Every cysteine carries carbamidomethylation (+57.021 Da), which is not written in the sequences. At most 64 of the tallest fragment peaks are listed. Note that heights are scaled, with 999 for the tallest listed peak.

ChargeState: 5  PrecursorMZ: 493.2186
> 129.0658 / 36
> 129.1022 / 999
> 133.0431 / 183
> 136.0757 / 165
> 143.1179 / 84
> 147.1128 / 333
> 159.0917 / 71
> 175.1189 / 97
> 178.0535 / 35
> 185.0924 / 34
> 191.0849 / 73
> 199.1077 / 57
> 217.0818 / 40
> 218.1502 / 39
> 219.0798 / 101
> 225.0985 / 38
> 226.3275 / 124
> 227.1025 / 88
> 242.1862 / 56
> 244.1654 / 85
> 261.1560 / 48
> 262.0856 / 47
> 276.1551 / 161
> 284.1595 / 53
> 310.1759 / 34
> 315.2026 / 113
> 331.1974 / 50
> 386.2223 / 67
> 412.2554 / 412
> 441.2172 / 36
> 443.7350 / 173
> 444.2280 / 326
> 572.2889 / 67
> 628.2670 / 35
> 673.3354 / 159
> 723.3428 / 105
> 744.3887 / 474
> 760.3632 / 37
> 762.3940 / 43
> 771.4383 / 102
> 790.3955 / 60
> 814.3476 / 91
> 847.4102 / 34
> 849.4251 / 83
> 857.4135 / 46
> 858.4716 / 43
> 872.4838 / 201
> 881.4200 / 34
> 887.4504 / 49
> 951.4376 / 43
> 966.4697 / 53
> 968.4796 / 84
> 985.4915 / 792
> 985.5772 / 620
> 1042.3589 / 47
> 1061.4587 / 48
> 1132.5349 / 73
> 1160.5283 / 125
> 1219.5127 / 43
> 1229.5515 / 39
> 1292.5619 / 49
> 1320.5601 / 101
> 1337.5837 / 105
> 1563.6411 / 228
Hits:
#1 TDQHGKPHCVCQDPETCPPAK 99%
Chemical formula: C100H156N32O35S3
Mass error: -0.3 ppm
Protein: SPARC-like protein 1 (Sparcl1, P24054)
Measured neutral mass: 2461.057 Da
Order not fixed by the main ion series: T1-D2, Q3-C9, Q12-D13, P14-E15
Interpreted peaks:
- y1-H2O, 129.1022
- imm. C(cam), 133.0431
- y1, 147.1128
- b2, 217.0818
- y2, 218.1502
- y3, 315.2026
- y4, 412.2554
- y8-H2O++, 441.2172
- y5, 572.2889
- y6, 673.3354
- y8-H2O, 881.4200
- b9, 1061.4587
- a10, 1132.5349
- b10, 1160.5283
- a11, 1292.5619
- b11, 1320.5601
- b13, 1563.6411

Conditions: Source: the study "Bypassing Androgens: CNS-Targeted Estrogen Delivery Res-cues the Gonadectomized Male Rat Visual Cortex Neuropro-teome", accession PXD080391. The sample derives from Rattus norvegicus. Protein cleavage by trypsin. The instrument used was Orbitrap Exploris 480.